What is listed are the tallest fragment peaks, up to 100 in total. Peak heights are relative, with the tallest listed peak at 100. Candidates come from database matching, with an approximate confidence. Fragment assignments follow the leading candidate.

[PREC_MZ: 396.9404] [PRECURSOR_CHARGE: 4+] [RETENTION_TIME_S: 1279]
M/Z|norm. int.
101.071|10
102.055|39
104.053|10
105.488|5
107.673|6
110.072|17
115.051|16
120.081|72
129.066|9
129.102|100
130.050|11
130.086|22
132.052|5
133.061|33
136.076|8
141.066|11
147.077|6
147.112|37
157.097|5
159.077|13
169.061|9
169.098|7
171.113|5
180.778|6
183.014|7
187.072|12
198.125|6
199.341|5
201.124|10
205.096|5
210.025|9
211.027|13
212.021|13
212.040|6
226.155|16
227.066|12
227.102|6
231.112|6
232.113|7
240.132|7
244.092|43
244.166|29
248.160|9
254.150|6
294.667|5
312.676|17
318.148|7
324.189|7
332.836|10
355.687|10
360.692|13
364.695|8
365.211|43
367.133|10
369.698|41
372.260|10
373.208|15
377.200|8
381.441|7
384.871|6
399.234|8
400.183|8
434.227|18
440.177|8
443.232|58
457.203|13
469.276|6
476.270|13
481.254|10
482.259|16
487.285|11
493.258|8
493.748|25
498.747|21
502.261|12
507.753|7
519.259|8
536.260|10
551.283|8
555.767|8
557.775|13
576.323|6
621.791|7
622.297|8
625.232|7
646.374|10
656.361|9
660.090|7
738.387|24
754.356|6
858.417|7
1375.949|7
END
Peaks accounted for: y1 = 147.112; y2 = 244.166; y3 = 372.260; y4 = 487.285; y5++ = 312.676; y7 = 738.387; y7++ = 369.698; y8++ = 443.232; y9++ = 507.753; y10++ = 536.260; y13++ = 621.791; b2 = 244.092; b4 = 400.183; b5 = 457.203; y1-H2O = 129.102; y1-NH3 = 130.086; y2-H2O = 226.155; y4-H2O = 469.276; y7-H2O++ = 360.692; y8-H2O++ = 434.227; y9-H2O++ = 498.747; y11-H2O++ = 555.767; b2-NH3 = 227.066; b5-NH3 = 440.177; int(GGHD) = 367.133; Q immonium = 101.071; E immonium = 102.055; H immonium = 110.072; F immonium = 120.081; y13++ 13C = 622.297
Likeliest peptide: DQVGGGGEFGGHDKPK [very high]
PTMs: none; Theoretical neutral mass: 1583.7328 Da; Mass error: -0.2 ppm; Bond coverage: 13 of 15; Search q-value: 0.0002; From protein: Vesicular inhibitory amino acid transporter (SLC32A1, Q9H598); Organism: Homo sapiens; Residues the ladder does not order: D1-Q2

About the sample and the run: Organism(s): Homo sapiens. Sample conditions: material: brain; extract: sarkosyl-insoluble fraction; method: label-free LC-MS/MS, Q Exactive Plus. The digesting enzyme was trypsin. The fragmentation method was HCD.